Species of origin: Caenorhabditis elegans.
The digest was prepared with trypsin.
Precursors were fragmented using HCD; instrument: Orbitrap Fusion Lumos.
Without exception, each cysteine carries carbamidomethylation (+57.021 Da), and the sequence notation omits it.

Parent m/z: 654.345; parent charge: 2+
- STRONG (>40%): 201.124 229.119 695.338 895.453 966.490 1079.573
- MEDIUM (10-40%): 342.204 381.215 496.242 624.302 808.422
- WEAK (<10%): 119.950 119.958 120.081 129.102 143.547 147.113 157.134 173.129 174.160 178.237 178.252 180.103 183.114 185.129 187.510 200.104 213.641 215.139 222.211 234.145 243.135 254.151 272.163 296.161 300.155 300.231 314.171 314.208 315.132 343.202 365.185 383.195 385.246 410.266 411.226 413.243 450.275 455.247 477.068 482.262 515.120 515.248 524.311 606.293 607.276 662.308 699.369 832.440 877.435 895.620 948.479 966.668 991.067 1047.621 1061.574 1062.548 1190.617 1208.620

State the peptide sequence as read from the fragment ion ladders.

For precursor m/z 654.345 and charge 2+: neutral mass 1306.675 Da.

Starting from water plus a proton (19.018), the y series reads from the C-terminus:
y1 147.113: +128.095 = K
y2 234.145: +87.032 = S
y3 381.215: +147.070 = F
y4 496.242: +115.027 = D
y5 624.302: +128.060 = Q
y6 695.338: +71.036 = A
y7 808.422: +113.084 = L/I
y8 895.453: +87.031 = S
y9 966.490: +71.037 = A
y10 1079.573: +113.083 = L/I
y11 1208.620: +129.047 = E
Step from the last y ion to MH+: 99.06 = V

The b ions, taken from the N-terminus, build up from a proton (1.007):
b2 229.119: +228.112 = a gap (could be D + L/I, or E + V, or M + P, in either order)
b3 342.204: +113.085 = L/I
b4 413.243: +71.039 = A

VELASLAQDFSK, calculated mass 1306.677 Da, is the peptide that was matched. Note that the steps do not separate L from I.

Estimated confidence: very high, 99%
Fragment annotation: 120.08 F immonium, 129.10 y1-H2O, 147.11 y1, 157.13 LA-CO internal, 185.13 LA internal, 200.10 AQ internal, 201.12 a2, 215.14 EL-CO internal, 229.12 b2, 234.15 y2, 243.14 EL internal, 254.15 LAS-H2O internal, 272.16 LAS internal, 296.16 ELA-H2O internal, 314.17 ELA internal, 314.21 a3, 315.13 AQD internal, 342.20 b3, 381.22 y3, 385.25 a4, 413.24 b4, 482.26 b5-H2O, 496.24 y4, 606.29 y5-H2O, 607.28 y5-NH3, 624.30 y5, 695.34 y6, 808.42 y7, 895.45 y8, 948.48 y9-H2O, 966.49 y9, 1061.57 y10-H2O, 1062.55 y10-NH3, 1079.57 y10, 1190.62 y11-H2O, 1208.62 y11